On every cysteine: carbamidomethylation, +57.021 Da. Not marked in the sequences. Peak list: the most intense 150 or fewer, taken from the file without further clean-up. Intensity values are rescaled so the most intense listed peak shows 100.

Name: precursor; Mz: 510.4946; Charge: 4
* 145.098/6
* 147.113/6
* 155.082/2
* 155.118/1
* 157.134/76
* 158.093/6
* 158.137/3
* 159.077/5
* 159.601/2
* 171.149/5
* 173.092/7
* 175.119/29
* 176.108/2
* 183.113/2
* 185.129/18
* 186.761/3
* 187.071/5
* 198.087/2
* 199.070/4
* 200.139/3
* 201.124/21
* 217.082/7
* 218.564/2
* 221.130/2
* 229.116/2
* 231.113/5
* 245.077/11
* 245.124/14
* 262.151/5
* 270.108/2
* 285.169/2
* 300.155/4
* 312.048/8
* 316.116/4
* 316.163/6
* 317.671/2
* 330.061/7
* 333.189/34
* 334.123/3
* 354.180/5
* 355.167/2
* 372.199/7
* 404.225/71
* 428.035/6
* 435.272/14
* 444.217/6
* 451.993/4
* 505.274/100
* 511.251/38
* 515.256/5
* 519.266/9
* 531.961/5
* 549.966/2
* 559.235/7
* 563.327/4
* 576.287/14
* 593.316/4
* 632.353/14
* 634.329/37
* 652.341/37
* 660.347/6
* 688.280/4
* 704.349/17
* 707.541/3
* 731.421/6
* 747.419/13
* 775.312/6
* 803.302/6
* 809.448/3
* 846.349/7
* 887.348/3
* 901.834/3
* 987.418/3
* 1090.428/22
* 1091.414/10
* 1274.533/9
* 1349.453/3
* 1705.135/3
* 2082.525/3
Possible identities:
* AIDEAKDEDTADIFTAASR | very high, 99%
Molecular formula: C85H135N23O35
Monoisotopic mass: 2037.9491 Da
Precursor mass error: +0.1 ppm
Bonds covered: 10 of 18
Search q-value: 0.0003
Order not fixed by the main ion series: A1-I2, E4-D9, T10-D12
Identified fragments: 145.10 -> int. TA-CO, 155.08 -> int. TA-H2O, 157.13 -> a2, 158.09 -> y1-NH3, 158.14 -> a2 M+1, 159.08 -> int. AS, 173.09 -> int. TA, 175.12 -> y1, 185.13 -> b2, 187.07 -> int. AD, 199.07 -> int. DT-H2O, 200.14 -> int. AK, 201.12 -> int. ID-CO, 217.08 -> int. DT, 229.12 -> int. ID, 245.08 -> int. DE, 245.12 -> y2-NH3, 262.15 -> y2, 300.16 -> b3, 316.12 -> int. DEA, 316.16 -> y3-NH3, 317.67 -> y6-H2O++, 333.19 -> y3, 404.23 -> y4, 505.27 -> y5, 634.33 -> y6-H2O, 652.34 -> y6, 747.42 -> y7-H2O, 987.42 -> b9, 1274.53 -> b12

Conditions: Cleaved with trypsin.